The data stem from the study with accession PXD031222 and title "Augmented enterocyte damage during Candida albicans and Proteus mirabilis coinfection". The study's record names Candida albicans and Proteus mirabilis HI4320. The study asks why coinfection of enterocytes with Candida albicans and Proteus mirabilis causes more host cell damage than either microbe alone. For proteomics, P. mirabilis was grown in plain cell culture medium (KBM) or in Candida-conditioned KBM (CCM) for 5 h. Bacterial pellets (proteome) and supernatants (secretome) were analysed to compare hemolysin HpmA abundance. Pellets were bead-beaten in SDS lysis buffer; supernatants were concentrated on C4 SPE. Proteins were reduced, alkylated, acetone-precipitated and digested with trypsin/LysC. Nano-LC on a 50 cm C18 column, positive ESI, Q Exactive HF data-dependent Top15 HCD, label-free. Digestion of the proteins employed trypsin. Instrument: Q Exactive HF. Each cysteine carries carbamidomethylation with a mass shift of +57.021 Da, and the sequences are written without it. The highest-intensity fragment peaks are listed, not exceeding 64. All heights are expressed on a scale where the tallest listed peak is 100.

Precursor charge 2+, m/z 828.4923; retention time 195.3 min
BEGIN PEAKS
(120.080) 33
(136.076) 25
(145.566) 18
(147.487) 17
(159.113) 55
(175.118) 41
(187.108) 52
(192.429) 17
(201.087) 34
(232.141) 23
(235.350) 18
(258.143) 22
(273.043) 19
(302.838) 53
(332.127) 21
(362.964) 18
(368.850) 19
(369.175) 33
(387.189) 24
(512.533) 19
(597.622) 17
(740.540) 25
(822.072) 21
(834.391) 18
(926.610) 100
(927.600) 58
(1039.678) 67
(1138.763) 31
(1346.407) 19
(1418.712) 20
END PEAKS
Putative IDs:
1. SVAEMVLGELLLLLR (confidence 0.99)
PTMs: none
Monoisotopic mass: 1654.9692 Da
Explained intensity: 54%
Observed mass: 1654.970 Da
Order not fixed by the main ion series: S1-V2, G8-E9
Labelled peaks:
a2: 159.113
y1: 175.118
b2: 187.108
internal AE: 201.087
b3: 258.143
internal AEM: 332.127
b4-H2O: 369.175
b4: 387.189
y6: 740.540
y8: 926.610
y9: 1039.678
y10: 1138.763